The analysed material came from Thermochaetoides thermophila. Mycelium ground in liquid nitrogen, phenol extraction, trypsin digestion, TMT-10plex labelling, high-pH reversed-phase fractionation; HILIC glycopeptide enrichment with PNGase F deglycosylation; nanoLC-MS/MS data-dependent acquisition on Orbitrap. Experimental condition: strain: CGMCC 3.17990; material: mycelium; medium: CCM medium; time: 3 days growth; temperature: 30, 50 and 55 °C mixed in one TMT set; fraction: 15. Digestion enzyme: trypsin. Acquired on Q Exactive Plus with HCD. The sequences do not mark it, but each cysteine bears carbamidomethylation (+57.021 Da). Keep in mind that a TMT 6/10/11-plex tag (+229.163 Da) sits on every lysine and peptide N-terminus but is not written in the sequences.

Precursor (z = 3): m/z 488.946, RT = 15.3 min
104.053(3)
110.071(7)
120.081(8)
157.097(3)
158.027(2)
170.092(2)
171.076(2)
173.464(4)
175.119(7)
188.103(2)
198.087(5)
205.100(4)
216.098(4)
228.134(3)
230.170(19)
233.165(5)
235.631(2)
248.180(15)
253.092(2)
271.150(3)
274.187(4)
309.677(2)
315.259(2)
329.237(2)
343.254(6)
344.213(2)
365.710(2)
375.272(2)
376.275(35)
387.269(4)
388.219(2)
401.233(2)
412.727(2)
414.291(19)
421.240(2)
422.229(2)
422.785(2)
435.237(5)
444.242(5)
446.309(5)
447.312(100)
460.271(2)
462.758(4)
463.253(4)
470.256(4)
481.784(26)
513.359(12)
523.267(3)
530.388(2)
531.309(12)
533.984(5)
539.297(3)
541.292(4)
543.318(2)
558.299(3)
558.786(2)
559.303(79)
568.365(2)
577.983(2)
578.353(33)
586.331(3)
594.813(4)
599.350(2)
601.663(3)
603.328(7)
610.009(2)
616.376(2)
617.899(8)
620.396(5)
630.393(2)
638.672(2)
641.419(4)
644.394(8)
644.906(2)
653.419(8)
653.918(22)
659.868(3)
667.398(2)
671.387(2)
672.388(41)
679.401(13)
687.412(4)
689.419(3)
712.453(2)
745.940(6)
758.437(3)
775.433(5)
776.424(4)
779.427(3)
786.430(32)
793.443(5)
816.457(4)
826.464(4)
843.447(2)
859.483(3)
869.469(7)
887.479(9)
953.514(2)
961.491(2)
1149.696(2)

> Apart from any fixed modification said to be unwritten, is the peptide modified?
No modifications to list.

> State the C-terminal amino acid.
That is lysine (K).

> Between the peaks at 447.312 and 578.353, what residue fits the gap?
It works out to 131.041, which fits methionine (M) (residue mass 131.040).

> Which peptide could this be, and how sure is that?
  NGSALNTMAK (prob. 99%)

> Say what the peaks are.
M immonium 104.053, internal NT-CO 188.103, internal NT-H2O 198.087, internal NT 216.098, internal LN 228.134, tag ion 230.170, b1 344.213, y1 376.275, y5-H2O²⁺ 388.219, b2 401.233, y2 447.312, a3 460.271, b3-H2O 470.256, a4 531.309, b4-H2O 541.292, b4 559.303, y3 578.353, a5 644.394, b5 672.388, y4 679.401, a6 758.437, y5-H2O 775.433, y5-NH3 776.424, b6 786.430, y5 793.443, a7 859.483, b7-H2O 869.469, b7 887.479

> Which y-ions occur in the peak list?
y1, y2, y3, y4 and y5.